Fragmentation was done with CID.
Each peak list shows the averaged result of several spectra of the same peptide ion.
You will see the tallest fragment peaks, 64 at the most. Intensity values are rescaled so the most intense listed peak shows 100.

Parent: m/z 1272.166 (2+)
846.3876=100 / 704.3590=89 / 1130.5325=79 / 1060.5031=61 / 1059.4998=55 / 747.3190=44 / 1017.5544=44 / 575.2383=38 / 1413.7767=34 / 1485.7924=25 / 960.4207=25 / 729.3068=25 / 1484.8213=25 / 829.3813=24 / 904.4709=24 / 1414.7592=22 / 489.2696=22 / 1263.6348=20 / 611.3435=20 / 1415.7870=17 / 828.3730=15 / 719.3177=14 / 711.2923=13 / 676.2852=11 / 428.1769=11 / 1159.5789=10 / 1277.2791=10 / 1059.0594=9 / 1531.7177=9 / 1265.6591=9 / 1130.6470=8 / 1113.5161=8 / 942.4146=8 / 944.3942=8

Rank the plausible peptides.
SGPGEFTAVNVAPWILTVGASTVNR [confident, 99%]

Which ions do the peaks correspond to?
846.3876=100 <b9> / 704.3590=89 <y7> / 1130.5325=79 <b12> / 1060.5031=61 <b11 iso1> / 1059.4998=55 <b11> / 747.3190=44 <b8> / 1017.5544=44 <y10> / 575.2383=38 <b6> / 1413.7767=34 <y13> / 1485.7924=25 <unknown> / 960.4207=25 <b10> / 729.3068=25 <b8-H2O> / 1484.8213=25 <y14> / 829.3813=24 <unknown> / 904.4709=24 <y9> / 1414.7592=22 <y13 iso1> / 489.2696=22 <y4> / 1263.6348=20 <precursor-NH3 2+> / 611.3435=20 <int PWILT> / 1415.7870=17 <unknown> / 828.3730=15 <b9-H2O> / 719.3177=14 <a8> / 711.2923=13 <unknown> / 676.2852=11 <b7> / 428.1769=11 <b5> / 1159.5789=10 <unknown> / 1277.2791=10 <unknown> / 1059.0594=9 <unknown> / 1531.7177=9 <unknown> / 1265.6591=9 <unknown> / 1130.6470=8 <y11> / 1113.5161=8 <b12-NH3> / 942.4146=8 <b10-H2O> / 944.3942=8 <unknown>

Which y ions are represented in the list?
y4, y7, y9, y10, y11, y13 and y14.

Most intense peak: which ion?
Ion b9 is the peak at m/z 846.3876: the first 9 residues (SGPGEFTAV), charge 1+.